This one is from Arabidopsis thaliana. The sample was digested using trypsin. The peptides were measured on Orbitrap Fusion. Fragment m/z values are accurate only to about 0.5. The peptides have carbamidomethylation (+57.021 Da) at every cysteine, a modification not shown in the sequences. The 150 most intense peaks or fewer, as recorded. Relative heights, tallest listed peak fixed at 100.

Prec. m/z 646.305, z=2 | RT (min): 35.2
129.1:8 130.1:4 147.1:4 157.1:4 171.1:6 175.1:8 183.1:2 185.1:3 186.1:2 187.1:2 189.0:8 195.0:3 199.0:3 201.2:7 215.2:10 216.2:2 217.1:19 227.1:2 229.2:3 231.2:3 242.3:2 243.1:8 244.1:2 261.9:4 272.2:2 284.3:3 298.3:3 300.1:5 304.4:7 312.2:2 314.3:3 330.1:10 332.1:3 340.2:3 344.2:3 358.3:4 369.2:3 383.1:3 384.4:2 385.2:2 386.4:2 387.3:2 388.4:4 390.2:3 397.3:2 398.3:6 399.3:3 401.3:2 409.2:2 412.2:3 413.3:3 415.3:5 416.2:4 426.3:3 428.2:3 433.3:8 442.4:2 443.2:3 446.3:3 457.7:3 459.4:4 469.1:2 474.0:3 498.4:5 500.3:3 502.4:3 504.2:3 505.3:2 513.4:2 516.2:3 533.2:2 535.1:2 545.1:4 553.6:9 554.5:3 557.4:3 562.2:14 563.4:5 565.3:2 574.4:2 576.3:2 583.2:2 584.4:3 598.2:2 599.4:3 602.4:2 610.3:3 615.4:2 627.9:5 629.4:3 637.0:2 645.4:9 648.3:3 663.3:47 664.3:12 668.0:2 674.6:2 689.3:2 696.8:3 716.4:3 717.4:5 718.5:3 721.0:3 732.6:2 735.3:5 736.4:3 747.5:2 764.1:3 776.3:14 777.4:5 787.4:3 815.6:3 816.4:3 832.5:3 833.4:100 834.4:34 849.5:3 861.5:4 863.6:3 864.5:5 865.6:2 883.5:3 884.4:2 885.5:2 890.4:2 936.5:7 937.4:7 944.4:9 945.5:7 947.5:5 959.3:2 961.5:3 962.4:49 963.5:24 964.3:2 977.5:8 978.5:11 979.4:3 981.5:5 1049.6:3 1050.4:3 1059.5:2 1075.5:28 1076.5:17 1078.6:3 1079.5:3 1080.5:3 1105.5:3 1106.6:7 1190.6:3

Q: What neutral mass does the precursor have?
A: The m/z less the proton mass (1.00728), all multiplied by 2, is 1290.595 Da.

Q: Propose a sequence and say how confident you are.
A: TDLEGITEEER (prob. 99%)

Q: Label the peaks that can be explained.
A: y1-H2O = 157.1, y1 = 175.1, a2 = 189.0, b2 = 217.1, b3-H2O = 312.2, b3 = 330.1, y3 = 433.3, b5 = 516.2, y4 = 562.2, y4 13C = 563.4, y5 = 663.3, y5 13C = 664.3, y6 = 776.3, y6 13C = 777.4, y7 = 833.4, y7 13C = 834.4, y8-H2O = 944.4, y8 = 962.4, y8 13C = 963.5, y9 = 1075.5, y9 13C = 1076.5, y10 = 1190.6

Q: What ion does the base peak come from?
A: For m/z 833.4, the assignment is y7: the last 7 residues (GITEEER), charge 1+.

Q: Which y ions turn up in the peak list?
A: y1, y3, y4, y5, y6, y7, y8, y9 and y10.

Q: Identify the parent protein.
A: CRM-domain containing factor CFM3B, chloroplastic (CFM3B, F4JVH1), residues 660 to 670 (not unique: other genes encoding it, 4).